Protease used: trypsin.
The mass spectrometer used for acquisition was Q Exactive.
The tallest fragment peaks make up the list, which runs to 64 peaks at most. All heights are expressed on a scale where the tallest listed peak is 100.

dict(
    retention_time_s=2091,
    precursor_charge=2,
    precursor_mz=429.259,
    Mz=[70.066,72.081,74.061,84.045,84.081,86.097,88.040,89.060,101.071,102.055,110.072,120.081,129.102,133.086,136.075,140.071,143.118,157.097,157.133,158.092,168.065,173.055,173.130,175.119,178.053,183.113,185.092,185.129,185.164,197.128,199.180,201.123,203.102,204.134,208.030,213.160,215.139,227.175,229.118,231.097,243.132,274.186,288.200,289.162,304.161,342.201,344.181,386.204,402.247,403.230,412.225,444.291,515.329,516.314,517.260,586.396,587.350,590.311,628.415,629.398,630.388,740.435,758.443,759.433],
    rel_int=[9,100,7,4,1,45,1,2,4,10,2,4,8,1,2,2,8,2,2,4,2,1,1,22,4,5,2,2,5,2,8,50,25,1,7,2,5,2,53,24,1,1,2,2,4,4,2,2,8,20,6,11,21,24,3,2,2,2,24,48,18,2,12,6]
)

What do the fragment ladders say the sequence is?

Precursor (2+) at m/z 429.259: neutral mass 856.503 Da.

The y series goes from the C-terminus, and its starting value is water plus a proton (19.018):
y1 175.119: +156.101 = R
y2 304.161: +129.042 = E
y3 403.230: +99.069 = V
y4 516.314: +113.084 = L/I
y5 629.398: +113.084 = L/I
y6 758.443: +129.045 = E
What is left from the last y ion to MH+: 99.07 = V

From a start of one proton (1.007), the b ions read from the N-terminal end:
b2 229.118: +228.111 = tentatively D + L/I, or E + V, or M + P, order unknown
b3 342.201: +113.083 = L/I

matched_peptide = VELIVER; calculated_mass = 856.502 Da. The masses do not tell L from I, so that choice is not read from the ladders.

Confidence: 99%
Assigned peaks:
| m/z | ion |
|---|---|
| 72.081 | imm. V |
| 229.118 | b2 |
| 201.123 | a2 |
| 629.398 | y5 |
| 86.097 | imm. L/I |
| 516.314 | y4 |
| 175.119 | y1 |
| 403.230 | y3 |
| 758.443 | y6 |
| 102.055 | imm. E |
| 199.180 | int(LI-CO) |
| 185.164 | int(IV-CO) |
| 215.139 | int(EL-CO) |
| 342.201 | b3 |
| 158.092 | y1-NH3 |
| 304.161 | y2 |
| 84.045 | imm. E-H2O |
| 386.204 | y3-NH3 |
| 227.175 | int(LI) |
| 740.435 | y6-H2O |
| 213.160 | int(IV) |
| 243.132 | int(EL) |
Apparently also in the isolation window: TELAGIVR/2 at m/z 429.76, with b2 231.097, y2 274.186, b3 344.181, y4 444.291, y5 515.329, y6 628.415